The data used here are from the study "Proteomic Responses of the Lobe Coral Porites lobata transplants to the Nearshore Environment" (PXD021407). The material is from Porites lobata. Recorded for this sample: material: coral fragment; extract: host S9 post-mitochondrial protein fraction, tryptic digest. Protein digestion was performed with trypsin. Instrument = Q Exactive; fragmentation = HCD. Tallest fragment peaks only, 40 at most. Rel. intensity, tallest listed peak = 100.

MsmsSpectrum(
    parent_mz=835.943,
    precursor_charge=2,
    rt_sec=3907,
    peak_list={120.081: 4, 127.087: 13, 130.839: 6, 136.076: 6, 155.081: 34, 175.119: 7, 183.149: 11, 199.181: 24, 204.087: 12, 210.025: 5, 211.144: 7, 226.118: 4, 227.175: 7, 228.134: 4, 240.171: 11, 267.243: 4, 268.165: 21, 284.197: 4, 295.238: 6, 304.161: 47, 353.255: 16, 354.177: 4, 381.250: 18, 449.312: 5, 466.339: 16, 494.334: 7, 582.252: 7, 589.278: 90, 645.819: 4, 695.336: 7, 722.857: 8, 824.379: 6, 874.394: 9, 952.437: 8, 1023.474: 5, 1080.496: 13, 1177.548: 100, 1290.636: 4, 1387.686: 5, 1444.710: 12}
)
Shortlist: {"LIGPLPGAQEIYDER": "almost certain, 99%"}
Modifications: none
Elemental formula: C75H119N19O24
Matched intensity: 89%
Bonds covered: 12 of 14
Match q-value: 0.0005
Protein: Peptidase S9 prolyl oligopeptidase catalytic domain-containing protein (PLOB_00029391, A0ABN8NVU3)
Species: Porites lobata
Peptide ends: one end was not made by the enzyme
Order taken from the database: Y12-D13
Explained peaks: 127.087 -> int GP-CO, 136.076 -> Y immonium, 155.081 -> int GP, 175.119 -> y(1), 183.149 -> int PL-CO, 199.181 -> a(2), 211.144 -> int PL, 226.118 -> int PGA, 227.175 -> b(2), 268.165 -> int IGP, 284.197 -> b(3), 304.161 -> y(2), 353.255 -> a(4), 354.177 -> int PGAQ, 381.250 -> b(4), 466.339 -> a(5), 494.334 -> b(5), 582.252 -> y(4), 589.278 -> y(10) 2+, 645.819 -> y(11) 2+, 695.336 -> y(5), 722.857 -> y(13) 2+, 824.379 -> y(6), 952.437 -> y(7), 1023.474 -> y(8), 1080.496 -> y(9), 1177.548 -> y(10), 1290.636 -> y(11), 1387.686 -> y(12), 1444.710 -> y(13)